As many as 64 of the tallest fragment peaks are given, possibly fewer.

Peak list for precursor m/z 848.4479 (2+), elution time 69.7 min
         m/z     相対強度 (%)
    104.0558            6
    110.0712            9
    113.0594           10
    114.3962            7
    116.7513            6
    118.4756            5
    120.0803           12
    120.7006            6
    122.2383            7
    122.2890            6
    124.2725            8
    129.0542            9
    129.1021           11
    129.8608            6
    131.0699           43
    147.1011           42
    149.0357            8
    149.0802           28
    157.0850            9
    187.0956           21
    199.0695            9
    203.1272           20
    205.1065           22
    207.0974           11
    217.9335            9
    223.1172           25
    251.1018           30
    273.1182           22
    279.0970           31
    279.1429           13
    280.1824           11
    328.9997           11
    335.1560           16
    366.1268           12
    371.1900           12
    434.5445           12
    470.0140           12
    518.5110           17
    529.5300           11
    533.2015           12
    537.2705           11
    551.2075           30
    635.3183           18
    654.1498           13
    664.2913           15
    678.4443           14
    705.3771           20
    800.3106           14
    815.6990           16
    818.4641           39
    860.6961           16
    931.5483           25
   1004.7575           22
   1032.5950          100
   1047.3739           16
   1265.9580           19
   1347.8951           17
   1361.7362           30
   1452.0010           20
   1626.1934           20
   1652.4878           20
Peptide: DYSGQITLLKLEQST
Chance of being right: 0.99
Modifications: none; Chemical formula: C74H122N18O27; Theoretical neutral mass: 1694.8727 Da; Bond coverage: 9 of 14; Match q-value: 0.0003; Source protein: WD repeat and FYVE domain-containing protein 1 (WDFY1, Q2KIY3); Residues: 174-188; Observed mass: 1694.881 Da; Order not shown by the fragments: D1-Y2, G4-Q5, K10-E12, S14-T15
Peak annotations: 1032.5950 [y9], 818.4641 [y7], 279.0970 [b2], 251.1018 [a2], 551.2075 [b5], 1361.7362 [b12], 931.5483 [y8], 273.1182 [int(SGQ)], 705.3771 [y6], 335.1560 [y3], 664.2913 [b6], 371.1900 [int(LEQ)], 533.2015 [b5-H2O], 366.1268 [b3], 207.0974 [y2]

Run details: The sample originates from Bos taurus. The workflow contained no protease digestion step.